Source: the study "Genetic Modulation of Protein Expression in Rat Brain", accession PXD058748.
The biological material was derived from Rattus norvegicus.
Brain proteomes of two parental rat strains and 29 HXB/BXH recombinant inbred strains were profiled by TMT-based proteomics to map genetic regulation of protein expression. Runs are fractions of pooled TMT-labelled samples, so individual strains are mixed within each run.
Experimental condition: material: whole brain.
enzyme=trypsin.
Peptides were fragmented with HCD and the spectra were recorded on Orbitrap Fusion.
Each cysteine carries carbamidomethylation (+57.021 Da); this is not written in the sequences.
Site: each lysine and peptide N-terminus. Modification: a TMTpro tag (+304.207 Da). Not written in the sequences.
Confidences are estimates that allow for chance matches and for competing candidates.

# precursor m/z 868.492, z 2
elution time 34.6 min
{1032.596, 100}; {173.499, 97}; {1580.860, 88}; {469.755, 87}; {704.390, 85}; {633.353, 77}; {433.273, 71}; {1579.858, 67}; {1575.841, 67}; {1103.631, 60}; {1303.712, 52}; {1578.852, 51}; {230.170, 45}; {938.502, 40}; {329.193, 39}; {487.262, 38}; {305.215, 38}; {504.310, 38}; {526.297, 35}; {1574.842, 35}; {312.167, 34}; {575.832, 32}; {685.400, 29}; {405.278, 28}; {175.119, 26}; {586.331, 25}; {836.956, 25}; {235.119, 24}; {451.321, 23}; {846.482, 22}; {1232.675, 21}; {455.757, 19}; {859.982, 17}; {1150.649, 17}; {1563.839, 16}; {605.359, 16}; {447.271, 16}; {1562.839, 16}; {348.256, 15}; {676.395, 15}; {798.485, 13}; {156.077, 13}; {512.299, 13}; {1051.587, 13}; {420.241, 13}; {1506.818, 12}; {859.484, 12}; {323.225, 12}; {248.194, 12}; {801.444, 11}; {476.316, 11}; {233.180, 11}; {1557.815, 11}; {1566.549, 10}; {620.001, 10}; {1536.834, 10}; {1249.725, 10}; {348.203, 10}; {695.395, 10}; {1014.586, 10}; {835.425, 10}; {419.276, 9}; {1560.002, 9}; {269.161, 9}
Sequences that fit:
1. QAEAVTSPRFIGR (prob. 90%)
Modifications: only the fixed ones; Theoretical neutral mass: 1734.9702 Da; Intensity explained: 35%; Bonds covered: 5 of 12; Protein's organism: Rattus norvegicus; Neutral mass: 1734.969 Da
Fragment matches: y1 at 175.119; cleaved tag at 305.215; a1 at 405.278; b1 at 433.273; a2 at 476.316; b2 at 504.310; a3 at 605.359; b3 at 633.353; a4 at 676.395; b4 at 704.390; precursor-H2O^2 at 859.484; precursor-NH3^2 at 859.982; y9-H2O at 1014.586; y9 at 1032.596; y10 at 1103.631; y11 at 1232.675; y12 at 1303.712